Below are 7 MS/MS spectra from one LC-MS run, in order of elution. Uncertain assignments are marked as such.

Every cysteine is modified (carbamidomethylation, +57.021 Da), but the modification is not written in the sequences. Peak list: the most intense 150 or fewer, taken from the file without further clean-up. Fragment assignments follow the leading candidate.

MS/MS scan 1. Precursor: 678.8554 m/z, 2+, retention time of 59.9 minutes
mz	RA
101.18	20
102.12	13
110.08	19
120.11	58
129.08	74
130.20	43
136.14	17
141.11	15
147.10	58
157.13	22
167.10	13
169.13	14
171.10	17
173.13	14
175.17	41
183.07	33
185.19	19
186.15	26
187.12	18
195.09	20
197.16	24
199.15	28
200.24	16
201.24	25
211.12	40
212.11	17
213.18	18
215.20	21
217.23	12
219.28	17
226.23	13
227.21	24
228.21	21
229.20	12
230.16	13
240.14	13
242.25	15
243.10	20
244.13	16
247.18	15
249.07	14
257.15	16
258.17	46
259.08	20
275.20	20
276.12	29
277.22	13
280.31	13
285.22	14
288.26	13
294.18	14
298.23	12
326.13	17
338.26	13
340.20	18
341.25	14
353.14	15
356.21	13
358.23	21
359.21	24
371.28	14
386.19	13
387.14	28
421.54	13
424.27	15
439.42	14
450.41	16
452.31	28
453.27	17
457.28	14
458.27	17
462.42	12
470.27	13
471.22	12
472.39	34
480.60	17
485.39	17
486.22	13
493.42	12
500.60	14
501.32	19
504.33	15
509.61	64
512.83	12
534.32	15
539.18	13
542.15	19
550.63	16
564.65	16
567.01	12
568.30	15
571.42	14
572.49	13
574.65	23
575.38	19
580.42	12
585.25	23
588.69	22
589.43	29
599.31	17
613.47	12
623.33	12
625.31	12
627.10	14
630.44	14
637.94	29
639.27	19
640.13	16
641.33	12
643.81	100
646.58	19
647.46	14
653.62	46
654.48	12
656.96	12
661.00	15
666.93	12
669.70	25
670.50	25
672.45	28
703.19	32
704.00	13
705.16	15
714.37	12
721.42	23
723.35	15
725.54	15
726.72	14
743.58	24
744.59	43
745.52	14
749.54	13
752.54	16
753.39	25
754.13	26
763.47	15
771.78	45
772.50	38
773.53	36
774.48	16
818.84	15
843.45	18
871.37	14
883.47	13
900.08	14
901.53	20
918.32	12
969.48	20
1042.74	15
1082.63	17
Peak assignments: -
Matches: unassigned

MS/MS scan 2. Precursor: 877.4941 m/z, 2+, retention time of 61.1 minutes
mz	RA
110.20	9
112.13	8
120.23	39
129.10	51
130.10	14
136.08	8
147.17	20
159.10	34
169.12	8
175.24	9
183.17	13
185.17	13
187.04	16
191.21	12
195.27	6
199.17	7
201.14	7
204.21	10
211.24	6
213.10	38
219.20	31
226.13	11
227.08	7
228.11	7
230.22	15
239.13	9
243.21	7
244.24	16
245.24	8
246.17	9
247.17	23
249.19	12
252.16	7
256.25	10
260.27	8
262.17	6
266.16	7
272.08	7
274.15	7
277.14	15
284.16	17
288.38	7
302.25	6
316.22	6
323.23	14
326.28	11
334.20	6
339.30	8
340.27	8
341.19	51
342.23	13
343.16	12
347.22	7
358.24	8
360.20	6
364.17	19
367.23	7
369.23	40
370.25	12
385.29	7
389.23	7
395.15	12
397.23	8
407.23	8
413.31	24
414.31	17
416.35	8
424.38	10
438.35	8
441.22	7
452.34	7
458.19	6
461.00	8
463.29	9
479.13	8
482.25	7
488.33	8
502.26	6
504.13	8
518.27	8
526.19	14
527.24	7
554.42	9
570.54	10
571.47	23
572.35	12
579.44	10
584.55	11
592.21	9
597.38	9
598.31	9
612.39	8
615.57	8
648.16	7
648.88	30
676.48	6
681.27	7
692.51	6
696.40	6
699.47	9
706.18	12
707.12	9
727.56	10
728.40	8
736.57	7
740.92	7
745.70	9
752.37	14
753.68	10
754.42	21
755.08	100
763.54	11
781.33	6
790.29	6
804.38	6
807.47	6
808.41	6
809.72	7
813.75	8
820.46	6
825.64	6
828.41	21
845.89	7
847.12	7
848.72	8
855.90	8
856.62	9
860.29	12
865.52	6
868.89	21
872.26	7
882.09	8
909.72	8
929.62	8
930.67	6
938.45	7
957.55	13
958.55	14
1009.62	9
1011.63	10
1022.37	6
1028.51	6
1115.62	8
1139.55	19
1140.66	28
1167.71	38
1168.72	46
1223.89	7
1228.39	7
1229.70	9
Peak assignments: -
Matches: no peptide assigned

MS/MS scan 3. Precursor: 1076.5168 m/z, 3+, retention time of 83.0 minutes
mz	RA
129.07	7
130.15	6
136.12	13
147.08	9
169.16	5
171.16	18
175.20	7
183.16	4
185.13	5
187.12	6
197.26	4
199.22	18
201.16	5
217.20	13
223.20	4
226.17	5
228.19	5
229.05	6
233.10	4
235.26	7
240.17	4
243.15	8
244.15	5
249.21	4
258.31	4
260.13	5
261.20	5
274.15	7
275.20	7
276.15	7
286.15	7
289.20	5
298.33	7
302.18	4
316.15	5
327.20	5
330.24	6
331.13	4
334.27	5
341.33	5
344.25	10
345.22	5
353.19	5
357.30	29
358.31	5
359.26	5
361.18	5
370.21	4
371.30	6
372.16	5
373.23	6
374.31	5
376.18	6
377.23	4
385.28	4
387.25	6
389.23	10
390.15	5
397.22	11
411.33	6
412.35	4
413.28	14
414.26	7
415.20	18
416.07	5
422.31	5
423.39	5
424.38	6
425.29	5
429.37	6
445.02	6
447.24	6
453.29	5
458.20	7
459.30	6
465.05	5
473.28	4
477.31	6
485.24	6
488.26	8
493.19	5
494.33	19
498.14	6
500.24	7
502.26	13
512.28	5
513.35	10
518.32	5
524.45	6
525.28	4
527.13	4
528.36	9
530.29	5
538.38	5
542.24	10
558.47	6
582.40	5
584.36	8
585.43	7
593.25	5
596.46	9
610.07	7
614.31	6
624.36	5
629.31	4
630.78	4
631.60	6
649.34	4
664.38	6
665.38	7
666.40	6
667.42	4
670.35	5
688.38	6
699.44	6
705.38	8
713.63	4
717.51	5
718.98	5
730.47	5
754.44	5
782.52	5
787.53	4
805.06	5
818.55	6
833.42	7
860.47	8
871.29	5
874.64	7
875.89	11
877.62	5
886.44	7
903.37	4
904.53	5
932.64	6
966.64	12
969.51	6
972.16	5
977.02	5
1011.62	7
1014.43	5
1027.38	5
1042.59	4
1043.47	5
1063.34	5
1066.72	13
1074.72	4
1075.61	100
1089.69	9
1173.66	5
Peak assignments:
m/z 147.08: y1 +K
m/z 373.23: y3 +PE
m/z 488.26: y4 +D
m/z 688.38: y6 +EA
m/z 502.26: y9(2+) +EDA
m/z 185.13: b2 +IA
m/z 513.35: b5 +AKE
m/z 584.36: b6 +A
m/z 357.30: b7(2+) +E
m/z 966.64: b10-18
m/z 228.19: a3
Matches:
1) IAAKEAELSARPVM(ox)PQTENTAEDAEADPEK (0.55)

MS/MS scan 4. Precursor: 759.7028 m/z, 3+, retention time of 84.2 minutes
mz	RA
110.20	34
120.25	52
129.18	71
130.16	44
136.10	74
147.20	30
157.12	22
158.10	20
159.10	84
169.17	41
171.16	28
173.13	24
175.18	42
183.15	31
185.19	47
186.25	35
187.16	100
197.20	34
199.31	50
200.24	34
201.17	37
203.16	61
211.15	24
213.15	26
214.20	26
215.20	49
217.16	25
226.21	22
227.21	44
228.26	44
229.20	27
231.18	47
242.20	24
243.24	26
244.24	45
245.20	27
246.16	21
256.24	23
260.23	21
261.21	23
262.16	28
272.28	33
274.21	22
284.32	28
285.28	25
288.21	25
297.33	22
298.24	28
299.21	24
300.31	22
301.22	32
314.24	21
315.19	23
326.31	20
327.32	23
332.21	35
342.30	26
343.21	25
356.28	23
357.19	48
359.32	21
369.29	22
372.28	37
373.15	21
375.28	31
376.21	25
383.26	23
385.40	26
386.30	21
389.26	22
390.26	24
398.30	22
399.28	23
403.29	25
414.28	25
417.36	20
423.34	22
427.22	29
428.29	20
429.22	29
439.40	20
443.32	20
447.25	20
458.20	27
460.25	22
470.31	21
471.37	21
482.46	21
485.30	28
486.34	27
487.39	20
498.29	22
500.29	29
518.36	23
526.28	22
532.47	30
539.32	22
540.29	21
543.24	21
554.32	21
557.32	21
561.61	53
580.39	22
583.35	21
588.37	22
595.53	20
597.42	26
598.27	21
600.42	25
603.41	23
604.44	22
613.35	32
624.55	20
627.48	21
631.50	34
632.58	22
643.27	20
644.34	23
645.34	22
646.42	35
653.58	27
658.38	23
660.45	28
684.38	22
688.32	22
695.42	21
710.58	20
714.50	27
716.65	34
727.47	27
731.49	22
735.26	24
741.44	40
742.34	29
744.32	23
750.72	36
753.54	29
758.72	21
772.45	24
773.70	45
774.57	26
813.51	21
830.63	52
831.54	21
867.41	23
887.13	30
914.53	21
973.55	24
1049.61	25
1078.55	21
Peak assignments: -
Matches: no confident match

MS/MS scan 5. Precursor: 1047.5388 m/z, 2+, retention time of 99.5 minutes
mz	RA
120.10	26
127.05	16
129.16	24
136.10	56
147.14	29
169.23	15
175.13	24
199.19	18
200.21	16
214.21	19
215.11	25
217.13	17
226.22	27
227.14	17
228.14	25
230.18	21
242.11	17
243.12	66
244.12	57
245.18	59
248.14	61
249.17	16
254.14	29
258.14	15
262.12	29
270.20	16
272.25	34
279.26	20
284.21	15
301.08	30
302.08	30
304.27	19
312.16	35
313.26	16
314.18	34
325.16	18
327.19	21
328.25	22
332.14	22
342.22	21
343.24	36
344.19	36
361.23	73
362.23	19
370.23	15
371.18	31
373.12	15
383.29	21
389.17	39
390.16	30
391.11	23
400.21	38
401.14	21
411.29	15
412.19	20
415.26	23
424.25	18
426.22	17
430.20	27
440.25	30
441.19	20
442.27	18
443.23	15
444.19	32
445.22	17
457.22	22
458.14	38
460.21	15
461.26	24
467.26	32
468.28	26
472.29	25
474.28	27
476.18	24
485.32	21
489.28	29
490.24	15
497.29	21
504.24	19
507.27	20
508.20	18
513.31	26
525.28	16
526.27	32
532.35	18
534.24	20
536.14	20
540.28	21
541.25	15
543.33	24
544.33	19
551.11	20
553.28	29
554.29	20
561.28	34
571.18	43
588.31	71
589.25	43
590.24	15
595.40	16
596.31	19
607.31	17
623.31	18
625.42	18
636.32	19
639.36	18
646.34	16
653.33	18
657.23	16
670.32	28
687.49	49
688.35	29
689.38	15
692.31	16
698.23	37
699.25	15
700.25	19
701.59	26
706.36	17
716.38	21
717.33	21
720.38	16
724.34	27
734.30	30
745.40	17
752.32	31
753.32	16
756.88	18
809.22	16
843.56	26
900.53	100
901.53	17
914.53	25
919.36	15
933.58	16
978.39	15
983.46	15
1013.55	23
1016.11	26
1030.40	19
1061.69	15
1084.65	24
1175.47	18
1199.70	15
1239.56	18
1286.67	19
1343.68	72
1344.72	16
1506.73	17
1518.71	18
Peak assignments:
m/z 147.14: y1 +K
m/z 343.24: y3 +VP
m/z 430.20: y4 +S
m/z 543.33: y5 +I
m/z 706.36: y6 +Y
m/z 262.12: b3 +FGG
m/z 489.28: b5 +QV
m/z 717.33: b7 +LD
m/z 129.16: y1-18
m/z 226.22: y2-18
m/z 325.16: y3-18
m/z 373.12: b4-17
m/z 472.29: b5-17
m/z 700.25: b7-17
m/z 461.26: a5
m/z 136.10: immonium Y
Matches:
1) FGGQVLDTVDIENYISVPK (0.98)
Chemical formula: C95H148N22O31
Matched intensity: 11%

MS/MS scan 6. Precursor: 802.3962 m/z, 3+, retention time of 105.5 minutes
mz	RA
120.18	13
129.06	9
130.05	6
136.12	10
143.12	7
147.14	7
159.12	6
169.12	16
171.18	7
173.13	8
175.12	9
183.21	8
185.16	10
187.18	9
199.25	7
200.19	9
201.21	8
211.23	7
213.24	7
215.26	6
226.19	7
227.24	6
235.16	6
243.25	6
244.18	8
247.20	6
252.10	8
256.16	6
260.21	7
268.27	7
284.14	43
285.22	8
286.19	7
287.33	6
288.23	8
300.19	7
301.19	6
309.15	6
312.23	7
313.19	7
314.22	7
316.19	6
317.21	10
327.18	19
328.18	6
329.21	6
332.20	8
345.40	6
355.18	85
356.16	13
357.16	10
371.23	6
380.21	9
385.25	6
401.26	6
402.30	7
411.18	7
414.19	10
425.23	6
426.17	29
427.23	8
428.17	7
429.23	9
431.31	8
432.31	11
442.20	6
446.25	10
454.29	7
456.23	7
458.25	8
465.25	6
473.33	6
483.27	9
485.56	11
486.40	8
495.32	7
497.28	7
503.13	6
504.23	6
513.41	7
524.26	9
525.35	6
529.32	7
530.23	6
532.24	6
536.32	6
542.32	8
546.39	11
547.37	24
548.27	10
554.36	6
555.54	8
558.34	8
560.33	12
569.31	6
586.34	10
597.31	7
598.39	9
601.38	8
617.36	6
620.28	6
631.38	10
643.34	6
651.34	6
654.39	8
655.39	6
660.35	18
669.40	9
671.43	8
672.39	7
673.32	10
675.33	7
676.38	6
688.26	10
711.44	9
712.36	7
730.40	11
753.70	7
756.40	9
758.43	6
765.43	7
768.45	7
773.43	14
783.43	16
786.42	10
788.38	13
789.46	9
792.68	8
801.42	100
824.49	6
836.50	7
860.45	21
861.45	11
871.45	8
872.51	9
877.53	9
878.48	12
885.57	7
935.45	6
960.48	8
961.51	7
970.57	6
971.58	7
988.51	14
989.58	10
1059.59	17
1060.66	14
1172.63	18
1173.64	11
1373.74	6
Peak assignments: -
Matches: unassigned

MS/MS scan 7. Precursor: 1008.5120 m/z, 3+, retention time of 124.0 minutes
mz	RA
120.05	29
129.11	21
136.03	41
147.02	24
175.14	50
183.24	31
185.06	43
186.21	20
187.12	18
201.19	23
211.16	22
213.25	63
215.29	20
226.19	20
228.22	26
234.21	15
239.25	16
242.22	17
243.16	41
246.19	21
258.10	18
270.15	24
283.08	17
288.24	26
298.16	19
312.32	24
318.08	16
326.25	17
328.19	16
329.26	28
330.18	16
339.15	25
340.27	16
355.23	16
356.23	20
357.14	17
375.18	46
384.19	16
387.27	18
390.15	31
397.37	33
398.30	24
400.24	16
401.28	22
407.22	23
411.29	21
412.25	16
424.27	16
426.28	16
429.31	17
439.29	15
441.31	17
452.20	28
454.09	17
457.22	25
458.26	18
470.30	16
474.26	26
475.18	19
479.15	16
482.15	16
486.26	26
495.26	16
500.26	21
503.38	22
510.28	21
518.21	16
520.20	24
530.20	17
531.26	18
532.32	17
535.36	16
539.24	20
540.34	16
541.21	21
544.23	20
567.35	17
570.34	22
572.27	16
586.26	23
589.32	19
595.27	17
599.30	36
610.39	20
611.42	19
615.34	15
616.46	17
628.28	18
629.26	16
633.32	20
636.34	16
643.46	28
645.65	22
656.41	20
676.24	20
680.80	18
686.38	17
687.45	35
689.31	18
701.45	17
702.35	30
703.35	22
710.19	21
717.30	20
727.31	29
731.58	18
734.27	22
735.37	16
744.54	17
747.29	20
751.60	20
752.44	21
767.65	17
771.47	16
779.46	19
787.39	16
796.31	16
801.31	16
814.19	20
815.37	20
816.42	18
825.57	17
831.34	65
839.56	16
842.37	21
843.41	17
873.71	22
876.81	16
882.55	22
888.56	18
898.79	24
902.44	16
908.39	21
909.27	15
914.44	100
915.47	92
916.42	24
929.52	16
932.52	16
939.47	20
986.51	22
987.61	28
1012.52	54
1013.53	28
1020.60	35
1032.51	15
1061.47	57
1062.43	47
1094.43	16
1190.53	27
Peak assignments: -
Matches: no peptide assigned

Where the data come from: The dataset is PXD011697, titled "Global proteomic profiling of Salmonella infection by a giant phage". Peptides were generated by digestion with trypsin. The peptides were measured on Orbitrap Fusion Lumos. Fragment tolerance: 0.5 m/z.